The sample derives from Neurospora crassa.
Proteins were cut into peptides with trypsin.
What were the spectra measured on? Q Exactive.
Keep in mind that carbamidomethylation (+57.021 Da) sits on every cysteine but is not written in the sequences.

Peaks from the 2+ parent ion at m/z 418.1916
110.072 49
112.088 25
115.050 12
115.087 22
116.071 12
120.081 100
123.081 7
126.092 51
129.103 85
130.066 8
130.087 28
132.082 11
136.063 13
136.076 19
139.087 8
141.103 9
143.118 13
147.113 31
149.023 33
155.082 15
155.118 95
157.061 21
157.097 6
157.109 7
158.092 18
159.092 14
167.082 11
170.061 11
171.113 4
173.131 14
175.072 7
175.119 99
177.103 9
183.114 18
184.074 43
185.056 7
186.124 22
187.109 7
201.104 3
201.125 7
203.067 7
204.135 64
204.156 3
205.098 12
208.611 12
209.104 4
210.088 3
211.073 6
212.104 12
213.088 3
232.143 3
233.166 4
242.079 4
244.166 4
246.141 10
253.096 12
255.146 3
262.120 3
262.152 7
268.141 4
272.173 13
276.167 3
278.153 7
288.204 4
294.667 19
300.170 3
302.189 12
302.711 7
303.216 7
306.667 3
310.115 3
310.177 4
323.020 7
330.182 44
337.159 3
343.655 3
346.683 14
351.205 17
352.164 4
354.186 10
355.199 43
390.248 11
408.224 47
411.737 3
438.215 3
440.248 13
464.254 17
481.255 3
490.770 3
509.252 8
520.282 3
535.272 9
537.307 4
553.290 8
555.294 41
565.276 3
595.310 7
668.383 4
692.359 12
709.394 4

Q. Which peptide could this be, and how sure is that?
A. S[+79.9663]LFGFGK
Chance of being right: 0.99
Competing matches: n/a

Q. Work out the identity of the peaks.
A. 120.081 imm F, 129.103 y1-H2O, 130.087 y1-NH3, 147.113 y1, 183.114 b2-H3PO4, 186.124 y2-H2O, 187.109 y2-NH3, 204.135 y2, 253.096 a2, 262.120 int GFG, 278.153 y5^2+, 330.182 b3-H3PO4, 351.205 y3, 352.164 int FGF, 408.224 y4, 555.294 y5, 668.383 y6

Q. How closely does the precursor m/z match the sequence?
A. Computed m/z 418.1911, giving +1.1 ppm error.

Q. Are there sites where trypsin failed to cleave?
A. Missed sites: 0.